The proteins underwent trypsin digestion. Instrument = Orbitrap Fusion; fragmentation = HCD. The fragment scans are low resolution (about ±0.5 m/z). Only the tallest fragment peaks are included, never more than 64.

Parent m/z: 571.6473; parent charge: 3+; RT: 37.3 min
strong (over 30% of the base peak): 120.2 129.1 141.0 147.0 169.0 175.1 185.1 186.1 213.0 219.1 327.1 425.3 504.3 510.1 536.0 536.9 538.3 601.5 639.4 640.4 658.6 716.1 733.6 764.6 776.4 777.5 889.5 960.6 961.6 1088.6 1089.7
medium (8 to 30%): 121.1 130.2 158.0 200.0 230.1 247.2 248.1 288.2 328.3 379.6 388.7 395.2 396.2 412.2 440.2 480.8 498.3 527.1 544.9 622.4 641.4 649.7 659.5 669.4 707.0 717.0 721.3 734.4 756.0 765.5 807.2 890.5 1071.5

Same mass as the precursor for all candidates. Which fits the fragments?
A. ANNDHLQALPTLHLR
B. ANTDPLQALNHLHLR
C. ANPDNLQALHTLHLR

(C)

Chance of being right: 99%
Fragment annotation: 175.1 (y_1), 288.2 (y_2), 425.3 (y_3), 538.3 (y_4), 639.4 (y_5), 776.4 (y_6), 388.7 (y_6 2+), 889.5 (y_7), 960.6 (y_8), 480.8 (y_8 2+), 1088.6 (y_9), 544.9 (y_9 2+), 601.5 (y_10 2+), 658.6 (y_11 2+), 716.1 (y_12 2+), 764.6 (y_13 2+), 510.1 (y_13 3+), 186.1 (b_2), 622.4 (y_5-NH3), 707.0 (y_12-H2O 2+), 158.0 (a_2 or y_1-NH3), 640.4 (y_5 isotope), 777.5 (y_6 isotope), 890.5 (y_7 isotope), 961.6 (y_8 isotope), 1089.7 (y_9 isotope)